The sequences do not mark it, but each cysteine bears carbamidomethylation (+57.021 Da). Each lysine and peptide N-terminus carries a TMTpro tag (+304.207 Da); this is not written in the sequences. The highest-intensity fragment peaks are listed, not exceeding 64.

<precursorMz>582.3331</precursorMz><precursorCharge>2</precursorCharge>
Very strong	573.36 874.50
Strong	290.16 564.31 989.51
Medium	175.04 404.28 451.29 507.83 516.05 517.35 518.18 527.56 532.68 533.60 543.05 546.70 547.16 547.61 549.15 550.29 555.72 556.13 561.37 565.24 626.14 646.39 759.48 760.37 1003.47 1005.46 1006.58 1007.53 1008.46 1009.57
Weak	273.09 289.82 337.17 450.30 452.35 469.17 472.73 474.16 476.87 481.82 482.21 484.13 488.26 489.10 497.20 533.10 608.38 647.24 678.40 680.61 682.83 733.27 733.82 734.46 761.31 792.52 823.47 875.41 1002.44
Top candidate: VLELDDR
Posterior probability: 99%
Modified residues: only the fixed ones | Molecular formula: C44[13C]7H87N11[15N]2O17 | Backbone bonds with an ion: 6 of 6 | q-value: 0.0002 | From protein: Small ribosomal subunit protein uS9 (rpsI, A0A291QEA9) | Order taken from the database: none
Interpreted peaks: y1 175.04, y2-NH3 273.09, y2 290.16, b1 404.28, b2 517.35, p-H2O^2 573.36, b3 646.39, b4 759.48, y6 760.37, y6 13C 761.31, b5 874.50, b5 13C 875.41, b6 989.51

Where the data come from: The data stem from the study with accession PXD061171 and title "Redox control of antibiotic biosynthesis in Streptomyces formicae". Sample from Streptomyces formicae. Recorded for this sample: material: whole-cell biomass; medium: SFM agar; time: 5 days growth. The proteins underwent trypsin digestion. For these measurements the instrument was Orbitrap Eclipse and fragmentation was done by CID. The fragment scans are low resolution (about ±0.5 m/z).